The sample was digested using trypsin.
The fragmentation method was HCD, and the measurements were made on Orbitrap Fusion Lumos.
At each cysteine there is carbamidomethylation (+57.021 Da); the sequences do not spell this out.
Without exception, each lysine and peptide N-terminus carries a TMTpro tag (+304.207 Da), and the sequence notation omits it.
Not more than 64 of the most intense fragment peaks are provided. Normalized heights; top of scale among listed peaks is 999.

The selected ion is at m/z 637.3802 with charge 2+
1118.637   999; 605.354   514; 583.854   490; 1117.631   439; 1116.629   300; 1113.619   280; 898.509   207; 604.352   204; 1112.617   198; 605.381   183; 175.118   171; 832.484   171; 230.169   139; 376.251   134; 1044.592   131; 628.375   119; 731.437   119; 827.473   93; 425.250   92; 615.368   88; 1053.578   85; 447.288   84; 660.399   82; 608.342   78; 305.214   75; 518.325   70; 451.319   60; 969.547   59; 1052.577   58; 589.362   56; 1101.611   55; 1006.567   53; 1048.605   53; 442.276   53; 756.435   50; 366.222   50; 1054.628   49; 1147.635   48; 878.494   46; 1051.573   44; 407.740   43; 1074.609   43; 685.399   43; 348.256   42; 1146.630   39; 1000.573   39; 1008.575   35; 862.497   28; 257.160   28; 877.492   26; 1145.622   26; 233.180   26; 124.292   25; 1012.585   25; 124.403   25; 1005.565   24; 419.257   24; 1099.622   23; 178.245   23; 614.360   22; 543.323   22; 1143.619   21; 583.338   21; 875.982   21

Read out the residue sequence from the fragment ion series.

In neutral form, the 2+ precursor at m/z 637.3802 has a mass of 1272.746 Da.

Start at 19.018 (water plus a proton) and follow the y series from the C-terminus:
y1 175.118: +156.100 = R
y ion 442.276: +267.158 = residues left unassigned
y ion 543.323: +101.047 = T
y ion 614.360: +71.037 = A
y ion 685.399: +71.039 = A
y ion 756.435: +71.036 = A
y ion 827.473: +71.038 = A
y ion 898.509: +71.036 = A
The whole peptide (MH+) lies 375.24 above the last y ion, matching A with the terminal +304.21

b ions, from the N-terminus, starting at a proton (1.007):
b1 376.251: +375.244 = A with the terminal +304.21
b2 447.288: +71.037 = A
b3 518.325: +71.037 = A
b4 589.362: +71.037 = A
b5 660.399: +71.037 = A
b6 731.437: +71.038 = A
b7 832.484: +101.047 = T
b9 1000.573: +168.089 = a gap, perhaps A + P
Final b -> MH+ less water: 255.17 = a gap, perhaps R + V

From b 1000.573, y 175.118 and the neutral mass: 99.07 = V

Sequence with mass gaps: AAAAAAT(168.089 Da)VR.

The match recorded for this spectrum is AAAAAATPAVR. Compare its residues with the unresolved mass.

The gap of 168.089 is PA, calculated 168.090.
Calculated mass 1272.747 Da; observed 1272.746 Da.

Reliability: 99%
What each peak is:
898.509 → y10
175.118 → y1
832.484 → b7
376.251 → b1
628.375 → p-18(2+)
731.437 → b6
827.473 → y9
425.250 → y4-17
447.288 → b2
660.399 → b5
305.214 → whole tag
518.325 → b3
589.362 → b4
442.276 → y4
756.435 → y8
685.399 → y7
348.256 → a1
1000.573 → b9
257.160 → y2-17
614.360 → y6
543.323 → y5